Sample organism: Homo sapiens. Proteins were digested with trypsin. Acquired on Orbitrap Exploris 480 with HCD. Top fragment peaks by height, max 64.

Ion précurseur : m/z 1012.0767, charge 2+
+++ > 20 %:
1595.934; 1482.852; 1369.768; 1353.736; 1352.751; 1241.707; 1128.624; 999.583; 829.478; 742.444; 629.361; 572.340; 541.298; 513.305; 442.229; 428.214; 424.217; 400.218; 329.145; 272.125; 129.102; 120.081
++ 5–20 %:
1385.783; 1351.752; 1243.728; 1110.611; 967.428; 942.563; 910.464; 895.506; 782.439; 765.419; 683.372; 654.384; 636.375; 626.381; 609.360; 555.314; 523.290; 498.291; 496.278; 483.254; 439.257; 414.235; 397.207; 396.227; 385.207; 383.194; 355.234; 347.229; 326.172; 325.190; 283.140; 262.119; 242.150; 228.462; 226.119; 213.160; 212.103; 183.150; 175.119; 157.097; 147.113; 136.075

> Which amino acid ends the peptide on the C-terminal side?
K, lysine.

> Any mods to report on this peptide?
No, nothing to report.

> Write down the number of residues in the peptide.
A total of 21 residues.

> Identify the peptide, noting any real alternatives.
GVGDVLLQLEGISLGPGASLK
Certainty: firm, 99%
Other possibilities: none close

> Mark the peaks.
147.113 is y1 +K | 347.229 is y3 +SL | 572.340 is y6 +PGA | 629.361 is y7 +G | 742.444 is y8 +L | 829.478 is y9 +S | 942.563 is y10 +I | 999.583 is y11 +G | 1128.624 is y12 +E | 1241.707 is y13 +L | 1369.768 is y14 +Q | 1482.852 is y15 +L | 1595.934 is y16 +L | 157.097 is b2 +GV | 329.145 is b4 +GD | 428.214 is b5 +V | 541.298 is b6 +L | 654.384 is b7 +L | 782.439 is b8 +Q | 555.314 is y6-NH3 | 1110.611 is y12-H2O | 1351.752 is y14-H2O | 1352.751 is y14-NH3 | 523.290 is b6-H2O | 636.375 is b7-H2O | 765.419 is b8-NH3 | 129.102 is a2 | 400.218 is a5 | 513.305 is a6 | 212.103 is int. GPG | 213.160 is int. VL | 226.119 is int. PGA | 242.150 is int. LQ | 272.125 is int. VGD | 283.140 is int. GPGA | 325.190 is int. LGPG | 355.234 is int. LLQ | 385.207 is int. GDVL

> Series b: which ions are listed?
b2, b4, b5, b6, b7 and b8.

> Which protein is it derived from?
Enkurin domain-containing protein 1 (ENKD1, Q9H0I2), residues 73 to 93.

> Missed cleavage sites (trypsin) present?
No, none.